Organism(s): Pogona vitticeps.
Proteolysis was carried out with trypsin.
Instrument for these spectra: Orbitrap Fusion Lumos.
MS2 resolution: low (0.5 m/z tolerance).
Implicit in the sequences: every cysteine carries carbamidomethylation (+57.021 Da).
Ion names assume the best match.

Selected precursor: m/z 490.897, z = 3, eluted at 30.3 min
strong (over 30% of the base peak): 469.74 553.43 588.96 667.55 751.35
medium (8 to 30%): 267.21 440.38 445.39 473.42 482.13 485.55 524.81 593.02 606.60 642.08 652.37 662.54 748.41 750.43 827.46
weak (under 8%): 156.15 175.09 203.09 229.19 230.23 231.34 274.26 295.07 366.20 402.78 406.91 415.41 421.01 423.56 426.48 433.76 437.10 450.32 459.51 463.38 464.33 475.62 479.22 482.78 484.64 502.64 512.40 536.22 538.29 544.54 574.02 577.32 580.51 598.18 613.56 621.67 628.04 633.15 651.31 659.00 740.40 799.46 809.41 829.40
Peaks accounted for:
* 588.96 = y13^2
* 553.43 = y12^2
* 662.54 = y14^2
* 445.39 = b9-18^2 or y5-18
* 267.21 = a2
* 748.41 = y8
* 463.38 = y5
* 295.07 = b2
* 366.20 = b3
* 651.31 = y7
Hits:
1. M(ox)FAGGSRPSTGGSSR (99%)
Mods: oxidation on M1
Chemical formula: C58H95N21O22S
Calculated mass: 1469.6681 Da
Matched intensity: 39%
Backbone bonds with an ion: 6 of 14
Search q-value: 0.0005
Species: Pogona vitticeps
Precursor neutral mass: 1469.669 Da